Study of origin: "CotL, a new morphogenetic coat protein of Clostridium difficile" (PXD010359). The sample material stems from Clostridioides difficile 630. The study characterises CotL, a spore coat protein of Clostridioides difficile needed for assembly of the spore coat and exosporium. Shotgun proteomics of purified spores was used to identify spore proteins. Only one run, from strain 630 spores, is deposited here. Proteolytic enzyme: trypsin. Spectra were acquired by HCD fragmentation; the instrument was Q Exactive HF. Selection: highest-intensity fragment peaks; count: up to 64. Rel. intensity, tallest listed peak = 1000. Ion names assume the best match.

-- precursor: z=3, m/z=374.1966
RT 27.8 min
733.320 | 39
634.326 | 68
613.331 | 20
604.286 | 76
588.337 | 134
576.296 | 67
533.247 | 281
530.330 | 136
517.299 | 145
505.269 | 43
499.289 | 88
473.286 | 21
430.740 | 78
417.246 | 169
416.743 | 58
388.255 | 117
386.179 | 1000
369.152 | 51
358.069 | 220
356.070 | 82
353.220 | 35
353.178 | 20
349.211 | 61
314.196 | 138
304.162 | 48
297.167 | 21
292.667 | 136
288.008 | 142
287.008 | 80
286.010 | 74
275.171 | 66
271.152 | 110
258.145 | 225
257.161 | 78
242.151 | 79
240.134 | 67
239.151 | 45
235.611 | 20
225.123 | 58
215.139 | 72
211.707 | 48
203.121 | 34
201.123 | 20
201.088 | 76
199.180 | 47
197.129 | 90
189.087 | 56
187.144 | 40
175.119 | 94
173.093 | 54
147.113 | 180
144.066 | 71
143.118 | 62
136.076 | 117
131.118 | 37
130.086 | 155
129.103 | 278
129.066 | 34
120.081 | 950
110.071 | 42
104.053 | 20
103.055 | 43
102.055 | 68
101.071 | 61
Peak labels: {"y1+ +K": 147.113, "y2+ +Q": 275.171, "y3+ +L": 388.255, "y4+ +E": 517.299, "y5+ +A": 588.337, "b2+ +RN": 271.152, "b3+ +D": 386.179, "b4+ +F": 533.247, "b5+ +A": 604.286, "b6+ +E": 733.320, "y1-H2O+": 129.103, "y1-NH3+": 130.086, "y2-H2O+": 257.161, "y2-NH3+": 258.145, "y4-H2O+": 499.289, "b3-NH3+": 369.152, "internal AE-CO": 173.093, "internal AE": 201.088, "internal LQ": 242.151, "imm. Q": 101.071, "imm. E": 102.055, "imm. F": 120.081}
Sequences that fit: {"RNDFAELQK": "confident, 99%"}
PTMs: none | Monoisotopic mass: 1119.5673 Da | Mass error: +0.6 ppm | Matched intensity: 60% | Cleavages seen: 7 of 8 | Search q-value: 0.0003 | Source protein: 30S ribosomal protein S1 (rpsA, Q18AI4) | Protein's organism: Clostridioides difficile | Neutral mass: 1119.568 Da | Residues whose order the peaks leave open: R1-N2